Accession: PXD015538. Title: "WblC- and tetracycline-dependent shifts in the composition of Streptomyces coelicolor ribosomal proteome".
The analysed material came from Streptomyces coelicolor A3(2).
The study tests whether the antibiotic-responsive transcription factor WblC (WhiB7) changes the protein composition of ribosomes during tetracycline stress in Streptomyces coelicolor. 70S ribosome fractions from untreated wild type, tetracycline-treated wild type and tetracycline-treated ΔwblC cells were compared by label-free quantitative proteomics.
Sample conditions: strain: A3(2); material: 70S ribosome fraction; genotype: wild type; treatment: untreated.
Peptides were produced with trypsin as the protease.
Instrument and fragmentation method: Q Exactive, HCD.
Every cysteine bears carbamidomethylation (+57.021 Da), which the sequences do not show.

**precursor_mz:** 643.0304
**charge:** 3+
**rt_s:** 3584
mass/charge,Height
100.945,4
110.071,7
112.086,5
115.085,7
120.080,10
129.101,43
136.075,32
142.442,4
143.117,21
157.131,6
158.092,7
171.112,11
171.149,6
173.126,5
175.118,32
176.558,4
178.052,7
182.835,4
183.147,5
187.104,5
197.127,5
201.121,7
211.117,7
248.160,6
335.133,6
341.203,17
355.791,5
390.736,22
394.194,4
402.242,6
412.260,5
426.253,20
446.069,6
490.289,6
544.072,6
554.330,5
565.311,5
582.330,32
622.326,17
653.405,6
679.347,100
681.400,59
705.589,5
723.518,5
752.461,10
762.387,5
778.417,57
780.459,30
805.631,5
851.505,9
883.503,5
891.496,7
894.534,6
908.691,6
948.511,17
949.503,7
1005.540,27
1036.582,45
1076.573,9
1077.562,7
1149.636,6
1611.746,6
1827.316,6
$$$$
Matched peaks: y1 +R = 175.118; y4 +GVA = 402.242; y5 +Y = 565.311; y6 +G = 622.326; y7 +G = 679.347; y8 +V = 778.417; y9 +L = 891.496; y10 +G = 948.511; y11 +G = 1005.540; y12 +A = 1076.573; b6 = 582.330; b7 +V = 681.400; b7++ = 341.203; b8 +V = 780.459; b8++ = 390.736; b9 +A = 851.505; b9++ = 426.253; b11++ +AG = 490.289; b12 +G = 1036.582; y1-NH3 = 158.092; b2-NH3 = 211.117; a7 = 653.405; internal-AV-CO = 143.117; internal-AV = 171.112; internal-VP = 197.127; internal-GGYG = 335.133; imm. R-NH3 = 112.086; imm. Y = 136.075
Peptide: ARVPSAVVAAGGLVGGYGVAR (almost certain, 99%)
Calculated monoisotopic mass: 1926.0799 Da; Share of listed intensity explained: 72%; Bonds covered: 13 of 20; Source protein: Membrane protein (SCO2887, Q9KZR4); Species: Streptomyces coelicolor